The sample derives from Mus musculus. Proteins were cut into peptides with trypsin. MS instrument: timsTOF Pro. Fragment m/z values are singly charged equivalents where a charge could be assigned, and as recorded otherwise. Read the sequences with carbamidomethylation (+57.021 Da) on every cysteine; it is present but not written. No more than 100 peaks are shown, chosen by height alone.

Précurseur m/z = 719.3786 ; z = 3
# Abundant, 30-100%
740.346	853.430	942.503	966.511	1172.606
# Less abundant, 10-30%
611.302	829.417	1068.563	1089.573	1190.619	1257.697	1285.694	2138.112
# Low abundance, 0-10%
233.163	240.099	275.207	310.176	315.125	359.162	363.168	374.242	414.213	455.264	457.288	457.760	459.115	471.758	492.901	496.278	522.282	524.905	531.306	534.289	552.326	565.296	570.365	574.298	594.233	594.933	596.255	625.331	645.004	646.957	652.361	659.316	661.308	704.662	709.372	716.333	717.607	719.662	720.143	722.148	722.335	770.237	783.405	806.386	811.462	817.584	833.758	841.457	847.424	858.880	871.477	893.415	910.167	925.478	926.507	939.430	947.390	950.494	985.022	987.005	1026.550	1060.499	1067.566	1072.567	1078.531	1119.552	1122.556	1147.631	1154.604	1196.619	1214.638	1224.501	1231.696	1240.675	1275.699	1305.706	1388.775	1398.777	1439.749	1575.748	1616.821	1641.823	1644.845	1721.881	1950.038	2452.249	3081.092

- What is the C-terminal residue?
  Lysine, symbol K.

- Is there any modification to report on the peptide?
  None to report.

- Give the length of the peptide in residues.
  The peptide is 18 residues long.

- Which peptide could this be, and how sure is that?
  {"TSNLHYLLFTILEDSVYK": "99%"}

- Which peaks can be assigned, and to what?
  310.176 → y2
374.242 → int(LLF)
414.213 → int(LHY)
471.758 → b8(2+)
496.278 → y4
534.289 → y9(2+)
611.302 → y5
652.361 → b11(2+)
716.333 → b6
722.335 → y6-18
740.346 → y6
829.417 → b7
853.430 → y7
925.478 → b8-17
942.503 → b8
966.511 → y8
1067.566 → y9
1072.567 → b9-17
1089.573 → b9
1172.606 → b10-18
1190.619 → b10
1196.619 → y10-18
1214.638 → y10
1285.694 → b11-18
1398.777 → b12-18
1950.038 → y16-18